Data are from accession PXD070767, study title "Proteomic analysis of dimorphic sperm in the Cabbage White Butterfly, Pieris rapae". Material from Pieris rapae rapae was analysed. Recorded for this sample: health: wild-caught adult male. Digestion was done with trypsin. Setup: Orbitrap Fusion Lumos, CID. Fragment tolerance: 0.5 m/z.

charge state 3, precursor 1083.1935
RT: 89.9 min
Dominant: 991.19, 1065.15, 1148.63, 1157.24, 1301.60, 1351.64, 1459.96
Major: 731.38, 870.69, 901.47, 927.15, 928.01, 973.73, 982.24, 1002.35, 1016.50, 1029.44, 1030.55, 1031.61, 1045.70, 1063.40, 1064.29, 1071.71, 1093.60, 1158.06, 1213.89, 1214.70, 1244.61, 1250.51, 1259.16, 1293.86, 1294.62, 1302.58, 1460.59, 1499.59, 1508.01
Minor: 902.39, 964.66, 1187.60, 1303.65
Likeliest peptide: EAEGC[+57.0215]DC[+57.0215]LQGFQLTHSLGGGTGAGLGTLLISK (confident)
Mods: carbamidomethylation on C5 and carbamidomethylation on C7
Chemical formula: C137H223N39O48S2
Theoretical neutral mass: 3246.5649 Da
Error: -1.9 ppm
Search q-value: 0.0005
Order not shown by the fragments: E1-A2, G4-C5, T14-L17, G20-T21, G22-A23, G24-L25, G26-I30, S31-K32
Marked peaks:
* 731.38 = y7
* 901.47 = y9
* 1029.44 = y11
* 1187.60 = y13
* 1244.61 = y14
* 1301.60 = y15
* 870.69 = y19(2+)
* 927.15 = y20(2+)
* 991.19 = y21(2+)
* 1064.29 = y22(2+)
* 1093.60 = y23(2+)
* 1157.24 = y24(2+)
* 1213.89 = y25(2+)
* 1293.86 = y26(2+)
* 1351.64 = y27(2+)
* 1459.96 = y29(2+)
* 1016.50 = y30(3+)
* 1063.40 = b9
* 1002.35 = b18(2+)
* 1259.16 = b25(2+)
* 1508.01 = b30(2+)
* 973.73 = b17(2+) or y29(3+)
* 1250.51 = b25-NH3(2+) or b25-H2O(2+)
* 902.39 = y9+i
* 1302.58 = y15+i